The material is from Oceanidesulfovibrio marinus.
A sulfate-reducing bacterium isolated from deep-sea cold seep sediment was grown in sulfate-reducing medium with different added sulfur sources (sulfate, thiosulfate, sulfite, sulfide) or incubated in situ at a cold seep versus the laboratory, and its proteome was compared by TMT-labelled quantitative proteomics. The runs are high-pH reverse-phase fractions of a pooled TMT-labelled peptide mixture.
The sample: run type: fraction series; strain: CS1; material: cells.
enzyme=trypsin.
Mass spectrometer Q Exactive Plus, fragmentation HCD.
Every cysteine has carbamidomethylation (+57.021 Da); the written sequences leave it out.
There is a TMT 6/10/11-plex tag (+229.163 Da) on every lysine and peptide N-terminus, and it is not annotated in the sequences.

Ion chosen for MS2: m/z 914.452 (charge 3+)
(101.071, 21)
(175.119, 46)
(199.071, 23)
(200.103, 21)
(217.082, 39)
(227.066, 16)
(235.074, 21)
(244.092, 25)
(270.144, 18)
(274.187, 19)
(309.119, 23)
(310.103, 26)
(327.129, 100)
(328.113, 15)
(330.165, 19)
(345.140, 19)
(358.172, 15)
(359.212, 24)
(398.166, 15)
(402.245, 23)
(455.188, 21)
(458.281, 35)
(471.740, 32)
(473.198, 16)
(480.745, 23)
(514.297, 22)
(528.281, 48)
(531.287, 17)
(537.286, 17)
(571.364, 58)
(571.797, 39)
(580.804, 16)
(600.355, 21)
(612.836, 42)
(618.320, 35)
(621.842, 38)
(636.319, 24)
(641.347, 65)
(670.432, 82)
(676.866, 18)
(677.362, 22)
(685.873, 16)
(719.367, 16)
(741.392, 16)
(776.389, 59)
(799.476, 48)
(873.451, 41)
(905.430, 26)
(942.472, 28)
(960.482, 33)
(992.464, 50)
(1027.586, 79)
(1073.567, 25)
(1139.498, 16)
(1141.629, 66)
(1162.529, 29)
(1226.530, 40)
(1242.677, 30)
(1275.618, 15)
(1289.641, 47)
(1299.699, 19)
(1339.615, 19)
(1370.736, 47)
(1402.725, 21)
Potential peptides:
* LAGESGESLSEILSM(ox)SEGTSEQVR: high
Calculated monoisotopic mass: 2740.3276 Da
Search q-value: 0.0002
Order not fixed by the main ion series: L1-E4, S5-E7, S10-E11
Peak annotations:
101.071  Imm-Q
175.119  y1
274.187  y2
327.129  internal SEQ-H2O
330.165  internal ESL
345.140  internal SEQ
402.245  y3
531.287  y4
600.355  b4
618.320  y5
719.367  y6
776.389  y7
873.451  b7
905.430  y8
942.472  b8-H2O
960.482  b8
992.464  y9
1073.567  b9
1139.498  y10
1162.529  y11-CH4SO
1226.530  y11
1275.618  y12-CH4SO
1289.641  b11
1339.615  y12
1402.725  b12